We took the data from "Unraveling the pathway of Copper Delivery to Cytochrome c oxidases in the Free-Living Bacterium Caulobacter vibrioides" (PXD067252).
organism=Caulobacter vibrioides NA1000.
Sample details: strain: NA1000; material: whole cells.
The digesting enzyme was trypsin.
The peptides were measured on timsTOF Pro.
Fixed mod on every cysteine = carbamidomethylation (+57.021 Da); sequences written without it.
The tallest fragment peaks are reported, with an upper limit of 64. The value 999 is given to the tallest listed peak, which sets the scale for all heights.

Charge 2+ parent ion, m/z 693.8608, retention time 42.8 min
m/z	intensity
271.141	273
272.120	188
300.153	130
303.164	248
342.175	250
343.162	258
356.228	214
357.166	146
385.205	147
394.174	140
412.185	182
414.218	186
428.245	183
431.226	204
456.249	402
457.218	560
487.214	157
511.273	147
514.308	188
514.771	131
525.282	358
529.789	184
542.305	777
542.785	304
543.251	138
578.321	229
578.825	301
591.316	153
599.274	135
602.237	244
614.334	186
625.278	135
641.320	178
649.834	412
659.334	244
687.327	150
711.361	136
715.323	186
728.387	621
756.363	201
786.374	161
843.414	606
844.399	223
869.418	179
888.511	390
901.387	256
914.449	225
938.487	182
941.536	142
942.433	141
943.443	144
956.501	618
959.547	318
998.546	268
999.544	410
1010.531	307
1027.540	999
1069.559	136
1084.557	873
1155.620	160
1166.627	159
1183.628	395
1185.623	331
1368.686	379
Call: LKNWWDLAGVNA 99%
Modifications: none
Mass error: -1.5 ppm
Share of listed intensity explained: 48%
Cleavages seen: 8 of 11
Protein: Creatinine amidohydrolase family protein (CCNA_03693, A0A0H3CFN8)
Neutral mass: 1385.707 Da
Order not shown by the fragments: L1-N3, N11-A12
Ion assignments:
271.141	273	GVN internal
272.120	188	none
300.153	130	DLA internal
303.164	248	y3
342.175	250	y4-H2O
343.162	258	y4-NH3
356.228	214	b3
357.166	146	none
385.205	147	none
394.174	140	none
412.185	182	none
414.218	186	none
428.245	183	none
431.226	204	y5
456.249	402	none
457.218	560	none
487.214	157	none
511.273	147	none
514.308	188	none
514.771	131	none
525.282	358	b4-NH3
529.789	184	none
542.305	777	b4
542.785	304	b9 2+
543.251	138	none
578.321	229	none
578.825	301	none
591.316	153	none
599.274	135	none
602.237	244	NWWD internal
614.334	186	none
625.278	135	none
641.320	178	y7-H2O
649.834	412	none
659.334	244	y7
687.327	150	none
711.361	136	b5-NH3
715.323	186	none
728.387	621	b5
756.363	201	none
786.374	161	none
843.414	606	b6
844.399	223	none
869.418	179	none
888.511	390	none
901.387	256	none
914.449	225	none
938.487	182	b7-H2O
941.536	142	none
942.433	141	none
943.443	144	none
956.501	618	b7
959.547	318	none
998.546	268	none
999.544	410	a8
1010.531	307	none
1027.540	999	b8
1069.559	136	none
1084.557	873	b9
1155.620	160	none
1166.627	159	none
1183.628	395	b10
1185.623	331	none
1368.686	379	none